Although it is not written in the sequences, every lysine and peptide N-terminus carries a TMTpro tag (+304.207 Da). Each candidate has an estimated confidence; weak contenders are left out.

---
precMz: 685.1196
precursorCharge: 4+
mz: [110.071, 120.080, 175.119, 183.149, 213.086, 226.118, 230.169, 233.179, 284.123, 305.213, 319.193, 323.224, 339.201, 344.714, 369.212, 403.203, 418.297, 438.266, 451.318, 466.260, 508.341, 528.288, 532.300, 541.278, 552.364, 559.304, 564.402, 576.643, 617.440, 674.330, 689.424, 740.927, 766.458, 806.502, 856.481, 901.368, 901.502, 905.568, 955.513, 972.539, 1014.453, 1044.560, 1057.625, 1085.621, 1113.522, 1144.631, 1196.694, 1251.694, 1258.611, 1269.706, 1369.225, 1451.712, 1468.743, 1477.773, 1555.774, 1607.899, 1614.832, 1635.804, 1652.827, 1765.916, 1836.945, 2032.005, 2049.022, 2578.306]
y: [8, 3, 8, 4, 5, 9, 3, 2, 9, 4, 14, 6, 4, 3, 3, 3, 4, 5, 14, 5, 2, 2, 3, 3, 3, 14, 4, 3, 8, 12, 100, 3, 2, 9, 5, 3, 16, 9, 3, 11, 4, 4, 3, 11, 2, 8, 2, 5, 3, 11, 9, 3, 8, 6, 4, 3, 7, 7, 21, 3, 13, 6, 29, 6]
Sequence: RLDPDAIPSPIQVIEDDRNNR (uncertain); or RIDPDAIPSPIQVIEDDRNNR (uncertain)
Labelled peaks (first sequence):
y1	175.12
internal DP	213.09
internal PDA	284.12
cleaved tag	305.21
internal PIQ	339.20
internal AIPS	369.21
y3	403.20
internal PIQV	438.27
y4	559.30
y5	674.33
b3	689.42
y7-NH3	901.37
b5	901.50
b6-NH3	955.51
b6	972.54
y8-NH3	1014.45
a7	1057.63
b7	1085.62
y9-NH3	1113.52
b9-H2O	1251.69
y10	1258.61
b9	1269.71
precursor^2	1369.23
y12-NH3	1451.71
y12	1468.74
y13	1555.77
b12	1607.90
y14-NH3	1635.80
y14	1652.83
y15	1765.92
y16	1836.95
y18-NH3	2032.01
y18	2049.02

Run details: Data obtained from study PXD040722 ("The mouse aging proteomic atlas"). Sample from Mus musculus. Sample conditions: strain: C57BL/6J; genotype: wild type; mixed in run: ages 6, 15, 24 and 30 months. Protein digestion was performed with trypsin. Analysis was carried out on Orbitrap Fusion Lumos.